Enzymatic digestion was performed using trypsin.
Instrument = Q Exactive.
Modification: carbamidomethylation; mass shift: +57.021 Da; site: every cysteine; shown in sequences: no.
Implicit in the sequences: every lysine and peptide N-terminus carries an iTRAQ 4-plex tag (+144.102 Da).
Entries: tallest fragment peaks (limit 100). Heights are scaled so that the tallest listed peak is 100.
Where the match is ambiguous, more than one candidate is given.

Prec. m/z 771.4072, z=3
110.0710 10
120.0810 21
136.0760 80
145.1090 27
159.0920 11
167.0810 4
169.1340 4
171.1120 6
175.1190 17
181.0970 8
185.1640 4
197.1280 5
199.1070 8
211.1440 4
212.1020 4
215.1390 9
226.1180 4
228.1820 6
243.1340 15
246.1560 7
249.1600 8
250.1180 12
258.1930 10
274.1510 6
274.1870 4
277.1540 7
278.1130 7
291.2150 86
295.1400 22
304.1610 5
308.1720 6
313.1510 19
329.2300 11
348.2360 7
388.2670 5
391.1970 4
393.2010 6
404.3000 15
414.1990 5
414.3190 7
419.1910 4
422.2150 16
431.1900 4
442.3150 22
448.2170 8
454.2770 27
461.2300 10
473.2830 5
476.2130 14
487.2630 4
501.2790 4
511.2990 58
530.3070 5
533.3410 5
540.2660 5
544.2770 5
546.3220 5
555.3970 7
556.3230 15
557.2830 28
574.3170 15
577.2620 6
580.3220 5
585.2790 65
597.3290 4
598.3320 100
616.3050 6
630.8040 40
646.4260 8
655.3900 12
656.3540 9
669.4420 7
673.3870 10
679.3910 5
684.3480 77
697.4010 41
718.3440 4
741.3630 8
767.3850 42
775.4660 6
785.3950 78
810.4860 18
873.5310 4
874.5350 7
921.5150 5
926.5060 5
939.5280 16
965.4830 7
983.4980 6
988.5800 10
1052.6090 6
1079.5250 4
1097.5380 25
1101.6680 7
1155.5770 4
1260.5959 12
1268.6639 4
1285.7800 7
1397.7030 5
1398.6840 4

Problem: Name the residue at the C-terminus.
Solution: The residue is lysine (K).

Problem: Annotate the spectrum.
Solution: 291.2150 y1 +K, 454.2770 y2 +Y, 511.2990 y3 +G, 598.3320 y4 +S, 697.4010 y5 +V, 810.4860 y6 +L, 939.5280 y7 +E, 1052.6090 y8 +L, 308.1720 b1 +Y, 422.2150 b2 +N, 585.2790 b3 +Y, 684.3480 b4 +V, 785.3950 b5 +T, 983.4980 b7 +PT, 1097.5380 b8 +N, 1260.5959 b9 +Y, 274.1870 y1-NH3, 580.3220 y4-H2O, 679.3910 y5-H2O, 921.5150 y7-H2O, 656.3540 y10-H2O²⁺, 767.3850 b5-H2O, 965.4830 b7-H2O, 1079.5250 b8-H2O, 557.2830 a3, 171.1120 int. TP-CO, 181.0970 int. TP-H2O, 199.1070 int. TP, 215.1390 int. LE-CO, 243.1340 int. LE, 249.1600 int. YL-CO, 250.1180 int. NY-CO, 277.1540 int. YL, 278.1130 int. NY, 295.1400 int. PTN-H2O, 313.1510 int. PTN, 391.1970 int. NYL, 414.1990 int. TPTN, 476.2130 int. PTNY, 718.3440 int. PTNYLE, 136.0760 imm Y, 145.1090 whole tag

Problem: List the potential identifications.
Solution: YNYVTPTNYLELVSGYK
How sure: 99%

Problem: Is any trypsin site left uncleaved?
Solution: None present.

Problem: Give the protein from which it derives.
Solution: Dynein axonemal heavy chain 2 (Dnah2, P0C6F1), residues 3003 to 3019.